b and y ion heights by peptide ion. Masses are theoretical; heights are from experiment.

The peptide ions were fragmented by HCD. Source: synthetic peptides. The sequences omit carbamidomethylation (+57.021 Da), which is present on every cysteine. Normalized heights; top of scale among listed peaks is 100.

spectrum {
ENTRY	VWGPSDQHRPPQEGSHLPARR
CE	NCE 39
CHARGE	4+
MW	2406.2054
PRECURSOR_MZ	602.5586
              Mass relative abundance                Ion
========================================================
           175.119                100                 y1
           250.159                 20              y4 2+
           286.155                 17                 b2
           306.701                 10              y5 2+
           375.230                 10              y6 2+
           447.257                 21              y8 2+
           499.310                 61                 y4
           500.943                  6             y13 3+
           511.778                  6              y9 2+
           546.629                  8             y14 3+
           589.315                 34             y15 3+
           612.394                 13                 y5
           624.334                 12             y11 2+
           627.658                 11             y16 3+
           656.668                 33             y17 3+
           672.860                 54             y12 2+
           689.019                 28             y18 3+
           708.026                 93             y19 3+
           750.911                  8             y13 2+
           819.440                  9             y14 2+
           954.959                 10             b17 2+
           984.499                 12             y17 2+
}

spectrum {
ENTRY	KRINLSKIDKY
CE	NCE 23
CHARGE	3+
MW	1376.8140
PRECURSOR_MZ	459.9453
              Mass relative abundance                Ion
========================================================
           182.081                 78                 y1
           256.669                  2              b4 2+
           269.647                  1              y4 2+
           310.176                 20                 y2
           313.211                 15              b5 2+
           333.695                 10              y5 2+
           356.727                 17              b6 2+
           377.211                 13              y6 2+
           420.774                 55              b7 2+
           425.203                 11                 y3
           433.753                  4              y7 2+
           477.316                 17              b8 2+
           512.330                  5                 b4
           534.830                 52              b9 2+
           538.287                 31                 y4
           547.316                  3              y9 2+
           598.877                100             b10 2+
           625.414                  6                 b5
           666.382                 14                 y5
           712.446                  8                 b6
           753.414                  9                 y6
           840.541                  2                 b7
           953.625                  2                 b8
          1068.652                  3                 b9
}

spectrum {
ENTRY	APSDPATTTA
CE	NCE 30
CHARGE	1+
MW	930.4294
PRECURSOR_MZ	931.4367
              Mass relative abundance                Ion
========================================================
           169.097                 31                 b2
           371.156                 56                 b4
           468.209                 40                 b5
           539.246                 63                 b6
           561.288                100                 y6
           640.294                 39                 b7
           676.315                 23                 y7
           741.341                 27                 b8
           860.400                 18                 y9
}

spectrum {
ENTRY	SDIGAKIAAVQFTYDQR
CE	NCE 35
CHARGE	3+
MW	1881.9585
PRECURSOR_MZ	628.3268
              Mass relative abundance                Ion
========================================================
           175.119                 16                 y1
           203.066                 11                 b2
           303.178                100                 y2
           316.150                  3                 b3
           341.661                  2              y5 2+
           373.172                  4                 b4
           414.235                  1              b9 2+
           418.204                 14                 y3
           444.209                 11                 b5
           572.304                  4                 b6
           581.268                 26                 y4
           682.315                 41                 y5
           685.388                  7                 b7
           756.425                  9                 b8
           827.462                 27                 b9
           829.384                 47                 y6
           926.531                  9                b10
           957.442                 14                 y7
          1054.589                  3                b11
          1127.548                  3                 y9
          1198.585                  4                y10
          1311.669                  2                y11
}

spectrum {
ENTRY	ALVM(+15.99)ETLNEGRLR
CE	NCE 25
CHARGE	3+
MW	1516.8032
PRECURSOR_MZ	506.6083
              Mass relative abundance                Ion
========================================================
           175.119                  1                 y1
           185.128                 25                 b2
           251.166                  2              y4 2+
           284.197                  7                 b3
           372.709                  1              y6 2+
           429.251                  3              y7 2+
           431.232                  3                 b4
           479.775                 12              y8 2+
           544.296                 38              y9 2+
           617.814                 90             y10 2+
           667.348                100             y11 2+
           723.890                  3             y12 2+
}

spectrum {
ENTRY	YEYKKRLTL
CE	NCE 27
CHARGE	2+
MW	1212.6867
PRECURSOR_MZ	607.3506
              Mass relative abundance                Ion
========================================================
           233.150                  4                 y2
           293.113                 39                 b2
           379.766                  4              y6 2+
           434.737                  2              b6 2+
           456.177                  9                 b3
           461.298                100              y7 2+
           491.279                  8              b7 2+
           502.335                 16                 y4
           525.819                 22              y8 2+
           541.803                 31              b8 2+
           584.271                  3                 b4
           630.430                 42                 y5
           712.366                  3                 b5
           758.525                 27                 y6
           921.588                 49                 y7
          1050.631                  4                 y8
}

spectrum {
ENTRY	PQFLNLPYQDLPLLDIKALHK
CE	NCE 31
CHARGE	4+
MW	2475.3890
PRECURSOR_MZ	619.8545
              Mass relative abundance                Ion
========================================================
           147.113                 15                 y1
           226.119                 27                 b2
           284.172                 14                 y2
           355.240                 11              y6 2+
           373.187                 30                 b3
           397.256                  6                 y3
           468.293                 11                 y4
           469.295                 10              y8 2+
           486.271                 21                 b4
           525.837                  3              y9 2+
           574.364                 72             y10 2+
           588.673                 30             y15 3+
           596.388                 14                 y5
           600.314                 86                 b5
           630.906                 19             y11 2+
           688.419                 23             y12 2+
           709.472                 15                 y6
           713.398                100                 b6
           752.448                 26             y13 2+
           810.451                  5                 b7
           824.499                 28                 y7
           833.980                 24             y14 2+
           882.506                 25             y15 2+
           937.583                 21                 y8
           973.514                  2                 b8
          1050.667                  7                 y9
          1147.720                 53                y10
          1216.600                  3                b10
          1260.804                  4                y11
          1375.831                  6                y12
}

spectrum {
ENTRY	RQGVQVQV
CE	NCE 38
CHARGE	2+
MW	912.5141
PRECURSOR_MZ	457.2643
              Mass relative abundance                Ion
========================================================
           118.086                 12                 y1
           221.132                  3              b4 2+
           246.145                  5                 y2
           285.167                  8                 b2
           342.188                 16                 b3
           441.257                 61                 b4
           569.315                100                 b5
           668.384                 19                 b6
           796.442                  5                 b7
}

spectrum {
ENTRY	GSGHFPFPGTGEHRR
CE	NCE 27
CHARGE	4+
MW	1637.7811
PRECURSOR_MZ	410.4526
              Mass relative abundance                Ion
========================================================
           175.119                  5                 y1
           234.643                  3              y3 2+
           292.135                  3              b6 2+
           303.827                 15              y8 3+
           365.669                  2              b7 2+
           378.199                  4              y6 2+
           406.710                 21              y7 2+
           414.195                  1              b8 2+
           455.236                100              y8 2+
           468.279                  2                 y3
           486.210                  5                 b5
           528.770                  3              y9 2+
           577.297                  3             y10 2+
           583.262                  5                 b6
           730.331                  4                 b7
}

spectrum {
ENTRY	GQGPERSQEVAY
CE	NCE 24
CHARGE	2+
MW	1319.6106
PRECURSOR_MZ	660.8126
              Mass relative abundance                Ion
========================================================
           182.081                 16                 y1
           186.087                  8                 b2
           243.109                  2                 b3
           253.118                 42                 y2
           352.187                  6                 y3
           420.702                  1              b8 2+
           469.204                  1                 b5
           481.229                  3                 y4
           485.223                 31              b9 2+
           534.757                 78             b10 2+
           539.762                  2              y9 2+
           568.273                  9             y10 2+
           570.276                100             b11 2+
           625.305                  3                 b6
           712.337                  2                 b7
           840.396                  5                 b8
           969.438                 16                 b9
          1068.507                 30                b10
          1078.516                  2                 y9
          1135.538                  7                y10
          1139.544                  8                b11
}

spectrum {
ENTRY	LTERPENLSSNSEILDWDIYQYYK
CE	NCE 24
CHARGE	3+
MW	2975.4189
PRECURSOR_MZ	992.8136
              Mass relative abundance                Ion
========================================================
           147.113                 14                 y1
           215.139                  3                 b2
           310.176                 30                 y2
           473.239                 28                 y3
           477.256                  8              b8 2+
           500.283                 14                 b4
           520.772                 10              b9 2+
           601.298                 30                 y4
           621.310                  8             b11 2+
           664.826                 35             b12 2+
           729.347                 83             b13 2+
           764.361                 56                 y5
           785.889                 62             b14 2+
           840.421                 15                 b7
           842.431                 15             b15 2+
           877.445                 27                 y6
           899.945                 33             b16 2+
           953.505                 30                 b8
           968.952                  6             y15 2+
           992.472                 99                 y7
          1040.537                 26                 b9
          1050.498                 16             b18 2+
          1107.040                  8             b19 2+
          1127.569                 13                b10
          1178.552                 66                 y8
          1241.612                 10                b11
          1293.579                100                 y9
          1328.644                  7                b12
          1406.663                100                y10
          1457.687                 50                b13
          1519.747                 24                y11
          1570.771                 20                b14
          1648.789                  9                y12
}

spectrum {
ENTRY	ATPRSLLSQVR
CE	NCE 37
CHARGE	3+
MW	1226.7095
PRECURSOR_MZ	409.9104
              Mass relative abundance                Ion
========================================================
           173.092                 18                 b2
           175.119                 32                 y1
           274.187                  9                 y2
           358.227                  4              y6 2+
           402.246                  9                 y3
           479.793                  5              y8 2+
           489.278                 46                 y4
           513.278                  4                 b5
           528.320                100              y9 2+
           578.844                  3             y10 2+
           602.362                 15                 y5
           626.362                  5                 b6
           715.446                  6                 y6
           802.478                 22                 y7
}

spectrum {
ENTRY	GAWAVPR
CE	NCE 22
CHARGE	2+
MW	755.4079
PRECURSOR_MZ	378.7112
              Mass relative abundance                Ion
========================================================
           129.066                  9                 b2
           175.119                  4                 y1
           272.172                 17                 y2
           314.682                 59              y5 2+
           315.145                 16                 b3
           350.200                  1              y6 2+
           371.240                 37                 y3
           386.182                  8                 b4
           442.277                100                 y4
           485.251                  1                 b5
           628.357                 38                 y5
}

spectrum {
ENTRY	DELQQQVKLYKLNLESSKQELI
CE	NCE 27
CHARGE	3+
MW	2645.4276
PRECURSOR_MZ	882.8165
              Mass relative abundance                Ion
========================================================
           132.102                 25                 y1
           245.077                100                 b2
           245.186                 38                 y2
           358.161                 50                 b3
           486.219                 38                 b4
           614.278                 12                 b5
           701.401                 12             y12 2+
           717.414                 12                 y6
           742.337                 25                 b6
           743.917                 50             b12 2+
           800.938                 25             b13 2+
           804.446                 38                 y7
           841.405                 38                 b7
           857.480                 25             b14 2+
           903.522                 25             y15 2+
           922.002                 25             b15 2+
           933.489                 38                 y8
           953.056                 12             y16 2+
          1017.086                 12             y17 2+
          1046.573                 25                 y9
          1073.081                 38             b18 2+
          1081.115                 25             y18 2+
          1082.584                 25                 b9
          1137.110                 38             b19 2+
          1160.616                 25                y10
          1201.632                 25             b20 2+
          1245.647                 25                b10
}